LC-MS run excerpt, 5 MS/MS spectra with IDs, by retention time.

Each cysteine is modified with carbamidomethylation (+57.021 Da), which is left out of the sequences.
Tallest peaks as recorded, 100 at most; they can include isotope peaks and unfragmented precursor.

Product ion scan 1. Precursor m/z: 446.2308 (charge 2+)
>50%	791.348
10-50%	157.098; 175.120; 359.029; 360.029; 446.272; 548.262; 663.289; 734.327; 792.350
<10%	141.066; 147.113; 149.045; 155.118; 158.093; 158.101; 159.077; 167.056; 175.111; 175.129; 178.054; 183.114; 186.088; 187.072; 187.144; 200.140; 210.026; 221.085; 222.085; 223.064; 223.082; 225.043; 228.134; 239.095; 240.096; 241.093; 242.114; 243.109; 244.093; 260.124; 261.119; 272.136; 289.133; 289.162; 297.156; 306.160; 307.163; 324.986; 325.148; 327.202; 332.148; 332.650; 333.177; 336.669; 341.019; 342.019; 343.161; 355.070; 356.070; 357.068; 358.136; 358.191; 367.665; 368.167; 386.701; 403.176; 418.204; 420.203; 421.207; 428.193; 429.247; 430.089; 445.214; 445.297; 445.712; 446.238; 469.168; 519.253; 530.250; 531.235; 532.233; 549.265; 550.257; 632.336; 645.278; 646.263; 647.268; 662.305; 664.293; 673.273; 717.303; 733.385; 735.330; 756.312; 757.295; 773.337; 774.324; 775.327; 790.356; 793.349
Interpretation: TGTLTENR (fairly confident)
Identified fragments:
141.066	b2-18
158.093	y1-17
159.077	b2
175.120	y1
242.114	b3-18
260.124	b3
272.136	y2-17
289.162	y2
358.191	y6-18^2
386.701	y7-18^2
418.204	y3
519.253	y4
632.336	y5
733.385	y6

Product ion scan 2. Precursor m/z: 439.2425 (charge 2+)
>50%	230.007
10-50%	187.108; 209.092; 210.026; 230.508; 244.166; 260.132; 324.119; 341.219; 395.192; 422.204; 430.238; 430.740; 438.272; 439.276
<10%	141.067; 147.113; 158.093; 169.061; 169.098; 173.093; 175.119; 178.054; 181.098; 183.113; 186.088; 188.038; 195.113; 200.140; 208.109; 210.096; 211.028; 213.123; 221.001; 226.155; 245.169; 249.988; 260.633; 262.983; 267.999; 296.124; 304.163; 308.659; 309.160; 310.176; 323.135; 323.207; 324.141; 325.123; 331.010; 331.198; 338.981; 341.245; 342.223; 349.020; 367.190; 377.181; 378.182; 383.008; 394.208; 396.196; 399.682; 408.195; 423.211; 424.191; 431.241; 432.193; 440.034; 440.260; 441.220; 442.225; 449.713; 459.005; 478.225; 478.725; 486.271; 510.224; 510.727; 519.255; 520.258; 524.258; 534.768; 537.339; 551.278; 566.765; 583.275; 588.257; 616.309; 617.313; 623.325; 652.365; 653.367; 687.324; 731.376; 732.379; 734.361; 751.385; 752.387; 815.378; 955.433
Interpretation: QPDVPPPK (confident)
Identified fragments:
147.113	y1
208.109	b2-18
209.092	b2-17
210.096	b2-17 iso1
226.155	y2-18
244.166	y2
245.169	y2 iso1
323.135	b3-18
323.207	y3-18
324.119	b3-17
324.141	b3-18 iso1
325.123	b3-17 iso1
341.219	y3
342.223	y3 iso1
422.204	b4-18
423.211	b4-18 iso1
430.238	prec-18^2
430.740	prec-18^2 iso1
431.241	prec-18^2 iso2
519.255	b5-18
520.258	b5-18 iso1
537.339	y5
616.309	b6-18
617.313	b6-18 iso1
652.365	y6
653.367	y6 iso1
731.376	b7
732.379	b7 iso1

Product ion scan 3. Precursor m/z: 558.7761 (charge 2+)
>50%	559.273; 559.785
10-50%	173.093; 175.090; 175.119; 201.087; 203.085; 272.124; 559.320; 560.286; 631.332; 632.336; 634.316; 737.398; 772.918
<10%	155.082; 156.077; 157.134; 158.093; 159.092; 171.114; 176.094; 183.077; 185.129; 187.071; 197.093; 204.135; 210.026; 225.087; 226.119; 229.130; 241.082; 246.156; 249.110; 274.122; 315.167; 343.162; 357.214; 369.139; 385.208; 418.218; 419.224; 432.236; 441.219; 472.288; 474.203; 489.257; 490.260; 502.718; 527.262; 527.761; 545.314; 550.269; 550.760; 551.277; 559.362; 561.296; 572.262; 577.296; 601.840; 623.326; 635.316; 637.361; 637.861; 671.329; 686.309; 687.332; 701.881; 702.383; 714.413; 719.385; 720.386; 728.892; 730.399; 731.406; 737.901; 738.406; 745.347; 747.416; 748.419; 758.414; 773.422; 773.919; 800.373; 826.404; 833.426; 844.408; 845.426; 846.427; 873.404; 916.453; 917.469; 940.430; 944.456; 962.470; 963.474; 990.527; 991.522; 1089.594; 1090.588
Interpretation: EAADVAAAGWR (confident)
Identified fragments:
158.093	y1-17
159.092	imm W
173.093	a2
175.119	y1
183.077	b2-18
201.087	b2
272.124	b3
369.139	b4-18
418.218	y3
489.257	y4
631.332	y6
730.399	y7
845.426	y8

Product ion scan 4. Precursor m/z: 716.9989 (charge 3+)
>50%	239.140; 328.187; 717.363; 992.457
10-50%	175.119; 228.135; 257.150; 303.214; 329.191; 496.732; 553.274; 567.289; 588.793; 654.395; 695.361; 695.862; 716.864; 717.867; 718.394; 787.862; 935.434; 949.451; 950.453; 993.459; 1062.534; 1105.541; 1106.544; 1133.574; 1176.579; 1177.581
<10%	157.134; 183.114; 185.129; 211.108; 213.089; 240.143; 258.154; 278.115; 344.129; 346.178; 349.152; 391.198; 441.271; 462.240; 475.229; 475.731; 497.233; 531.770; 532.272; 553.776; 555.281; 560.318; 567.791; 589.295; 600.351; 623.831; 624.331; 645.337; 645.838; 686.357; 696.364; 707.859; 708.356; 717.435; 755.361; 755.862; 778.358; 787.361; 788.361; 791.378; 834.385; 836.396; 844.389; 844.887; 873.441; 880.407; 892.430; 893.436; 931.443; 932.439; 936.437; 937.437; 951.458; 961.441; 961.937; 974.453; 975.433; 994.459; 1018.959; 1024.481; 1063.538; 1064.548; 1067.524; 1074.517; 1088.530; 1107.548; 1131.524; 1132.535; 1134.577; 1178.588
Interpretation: INYANPDMVGHTGDM(ox)AATVR (fairly confident)
Identified fragments:
175.119	y1
211.108	b2-17
228.135	b2
391.198	b3
462.240	b4
600.351	y6-64
755.361	y15-64^2
755.862	y15-64^2 iso1
778.358	y15-18^2
787.361	y15^2
787.862	y15^2 iso1
788.361	y15^2 iso2
836.396	y8
844.389	y16^2
844.887	y16^2 iso1
873.441	y9-64
961.441	y18^2
961.937	y18^2 iso1
1067.524	y11-64
1074.517	y10
1131.524	y11
1132.535	y11 iso1

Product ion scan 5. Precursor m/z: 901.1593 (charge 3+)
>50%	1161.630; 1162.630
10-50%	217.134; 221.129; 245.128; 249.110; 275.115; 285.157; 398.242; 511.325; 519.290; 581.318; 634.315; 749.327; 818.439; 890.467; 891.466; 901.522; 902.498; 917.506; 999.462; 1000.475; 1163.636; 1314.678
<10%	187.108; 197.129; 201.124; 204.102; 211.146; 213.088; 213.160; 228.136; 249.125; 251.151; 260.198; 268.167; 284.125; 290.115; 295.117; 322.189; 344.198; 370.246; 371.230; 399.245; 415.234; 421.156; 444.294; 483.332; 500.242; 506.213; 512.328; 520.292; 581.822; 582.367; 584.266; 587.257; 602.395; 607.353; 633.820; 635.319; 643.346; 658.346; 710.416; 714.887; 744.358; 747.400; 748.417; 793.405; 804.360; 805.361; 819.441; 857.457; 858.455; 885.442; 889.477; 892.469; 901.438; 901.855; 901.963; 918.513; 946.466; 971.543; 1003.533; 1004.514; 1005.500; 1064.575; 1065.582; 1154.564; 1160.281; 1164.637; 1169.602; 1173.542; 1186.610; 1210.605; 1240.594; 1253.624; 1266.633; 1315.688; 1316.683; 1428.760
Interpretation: VGQIIAQM(ox)LSEQLIPFVALDVSSAR (confident)
Identified fragments:
285.157	b3
344.198	int(PFV)
370.246	a4
398.242	b4
399.245	b4 iso1
415.234	int(PFVA)
483.332	a5
511.325	b5
512.328	b5 iso1
519.290	y5
520.292	y5 iso1
581.318	y11^2
581.822	y11^2 iso1
582.367	b6
634.315	y6
635.319	y6 iso1
643.346	int(PFVALD)
710.416	b7
747.400	y7
818.439	y8
819.441	y8 iso1
857.457	b8
858.455	b8 iso1
917.506	y9
918.513	y9 iso1
1064.575	y10
1065.582	y10 iso1
1161.630	y11
1162.630	y11 iso1
1163.636	y11 iso2
1164.637	y11 iso3
1169.602	b11-17
1186.610	b11
1314.678	b12
1315.688	b12 iso1
1316.683	b12 iso2

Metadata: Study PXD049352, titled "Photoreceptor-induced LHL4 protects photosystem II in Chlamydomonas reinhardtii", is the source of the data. The origin of the sample is Chlamydomonas reinhardtii. The protease here was trypsin. Data were collected on Orbitrap Exploris 480.